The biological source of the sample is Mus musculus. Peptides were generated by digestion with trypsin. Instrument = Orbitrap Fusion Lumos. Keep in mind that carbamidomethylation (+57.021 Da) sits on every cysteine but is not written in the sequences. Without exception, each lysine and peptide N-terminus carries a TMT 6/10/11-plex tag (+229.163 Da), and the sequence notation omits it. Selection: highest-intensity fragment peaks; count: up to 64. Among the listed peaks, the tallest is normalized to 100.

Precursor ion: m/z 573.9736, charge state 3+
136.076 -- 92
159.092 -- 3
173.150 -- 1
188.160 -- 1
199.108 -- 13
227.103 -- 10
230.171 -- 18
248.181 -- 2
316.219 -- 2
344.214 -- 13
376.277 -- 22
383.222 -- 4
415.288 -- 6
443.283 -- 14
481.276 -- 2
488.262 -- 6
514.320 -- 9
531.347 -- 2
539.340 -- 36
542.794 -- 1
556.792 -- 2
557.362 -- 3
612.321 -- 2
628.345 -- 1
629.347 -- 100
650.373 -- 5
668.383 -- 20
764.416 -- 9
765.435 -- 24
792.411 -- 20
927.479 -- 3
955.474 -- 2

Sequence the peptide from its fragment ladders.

The precursor has m/z 573.9736 and charge 3+, which gives a neutral mass of 1718.899 Da.

y ladder, read from the C-terminal end, beginning with water plus a proton (19.018):
y1 376.277: +357.259 = K(+229.16)
y2 539.340: +163.063 = Y
y3 668.383: +129.043 = E
y4 765.435: +97.052 = P
Gap from the last y ion to MH+: 954.47 = a gap, not read here

b ladder, starting at 1.007 for a proton, read from the N-terminus:
b1 344.214: +343.207 = N with the terminal +229.16
b2 443.283: +99.069 = V
b3 514.320: +71.037 = A
b4 629.347: +115.027 = D
b5 792.411: +163.064 = Y
b6 955.474: +163.063 = Y

The spectrum matches NVADYYPEYK, whose calculated mass is 1718.892 Da.

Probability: 0.99
Fragment matches: 136.076 imm Y | 199.108 internal PE-CO | 227.103 internal PE | 230.171 intact tag | 316.219 a_1 | 344.214 b_1 | 376.277 y_1 | 383.222 y_4²⁺ | 415.288 a_2 | 443.283 b_2 | 514.320 b_3 | 539.340 y_2 | 612.321 b_4-NH3 | 629.347 b_4 | 650.373 y_3-H2O | 668.383 y_3 | 764.416 a_5 | 765.435 y_4 | 792.411 b_5 | 927.479 a_6 | 955.474 b_6